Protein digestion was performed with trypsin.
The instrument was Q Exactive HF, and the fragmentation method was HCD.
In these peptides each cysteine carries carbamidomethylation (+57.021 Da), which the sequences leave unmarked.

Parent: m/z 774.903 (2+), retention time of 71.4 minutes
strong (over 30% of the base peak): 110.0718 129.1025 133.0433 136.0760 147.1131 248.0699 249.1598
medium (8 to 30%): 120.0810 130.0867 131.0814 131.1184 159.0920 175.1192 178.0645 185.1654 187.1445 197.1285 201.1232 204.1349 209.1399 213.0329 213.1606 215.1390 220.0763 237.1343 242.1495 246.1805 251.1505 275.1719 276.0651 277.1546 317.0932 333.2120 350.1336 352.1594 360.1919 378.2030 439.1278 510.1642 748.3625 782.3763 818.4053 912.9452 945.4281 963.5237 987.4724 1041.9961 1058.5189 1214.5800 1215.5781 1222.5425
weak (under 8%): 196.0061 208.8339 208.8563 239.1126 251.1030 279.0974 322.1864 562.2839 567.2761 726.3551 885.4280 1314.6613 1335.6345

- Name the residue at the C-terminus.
  It is lysine (K).

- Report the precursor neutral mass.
  The value is 1547.791 Da, the product of (m/z − 1.00728) and 2.

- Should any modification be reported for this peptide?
  No, none.

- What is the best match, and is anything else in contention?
  1) YITLIYTNYEAGK, probability 99%

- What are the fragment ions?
  immonium Y	136.0760
a2	249.1598
y1-18	129.1025
y1	147.1131
b2	277.1546
b3-18	360.1919
y8	945.4281
y1-17	130.0867
b3	378.2030
y7	782.3763
y3	275.1719
y9	1058.5189
y2	204.1349
y5	567.2761
Probably mixed in: SCCDYALHVDITHWNDSVK, 3+, precursor 774.01. Ions: y2 246.1805, b2 248.0699, y3 333.2120, y5 562.2839, y6 748.3625, y7 885.4280, y10 1214.5800